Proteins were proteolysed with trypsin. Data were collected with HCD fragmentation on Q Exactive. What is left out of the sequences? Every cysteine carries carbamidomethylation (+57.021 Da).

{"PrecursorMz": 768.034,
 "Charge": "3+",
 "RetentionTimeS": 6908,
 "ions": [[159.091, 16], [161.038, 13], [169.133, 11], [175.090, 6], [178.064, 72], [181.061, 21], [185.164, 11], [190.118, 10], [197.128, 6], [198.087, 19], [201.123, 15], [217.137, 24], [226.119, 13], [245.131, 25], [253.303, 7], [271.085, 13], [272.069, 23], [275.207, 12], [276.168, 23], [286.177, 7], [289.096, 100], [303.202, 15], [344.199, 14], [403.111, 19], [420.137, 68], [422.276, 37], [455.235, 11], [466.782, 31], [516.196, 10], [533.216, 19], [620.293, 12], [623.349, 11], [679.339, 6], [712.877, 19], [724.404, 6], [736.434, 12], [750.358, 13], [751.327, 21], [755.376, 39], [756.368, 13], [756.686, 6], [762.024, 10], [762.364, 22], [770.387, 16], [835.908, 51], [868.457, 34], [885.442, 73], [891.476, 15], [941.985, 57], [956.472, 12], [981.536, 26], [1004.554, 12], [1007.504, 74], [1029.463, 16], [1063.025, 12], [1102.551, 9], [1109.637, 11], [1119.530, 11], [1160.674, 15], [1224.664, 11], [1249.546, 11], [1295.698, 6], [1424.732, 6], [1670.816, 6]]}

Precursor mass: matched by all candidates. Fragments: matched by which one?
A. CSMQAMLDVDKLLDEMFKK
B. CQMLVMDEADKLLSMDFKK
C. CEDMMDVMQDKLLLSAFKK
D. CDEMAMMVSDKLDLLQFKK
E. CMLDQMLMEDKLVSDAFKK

B
Looking at matched b and y ions, we get 2 for A, 19 for B, 2 for C, 2 for D and 2 for E.

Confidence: 0.99
Fragment ions:
- y2 +KK, 275.207
- y3 +F, 422.276
- y6 +SMD, 755.376
- y7 +L, 868.457
- y8 +L, 981.536
- y9 +K, 1109.637
- y10 +D, 1224.664
- y11 +A, 1295.698
- y12 +E, 1424.732
- y12++, 712.877
- y13++ +D, 770.387
- y14 +M, 1670.816
- y14++, 835.908
- y15++ +V, 885.442
- y16++ +L, 941.985
- y17++ +M, 1007.504
- b2 +CQ, 289.096
- b3 +M, 420.137
- b4 +L, 533.216
- y18-NH3++, 1063.025
- b2-H2O, 271.085
- b2-NH3, 272.069
- b3-NH3, 403.111
- b4-NH3, 516.196
- prec-H2O+++, 762.024
- prec-NH3+++, 762.364
- internal LS, 201.123
- internal ML-CO, 217.137
- internal ML, 245.131
- internal FK, 276.168
- internal MLV, 344.199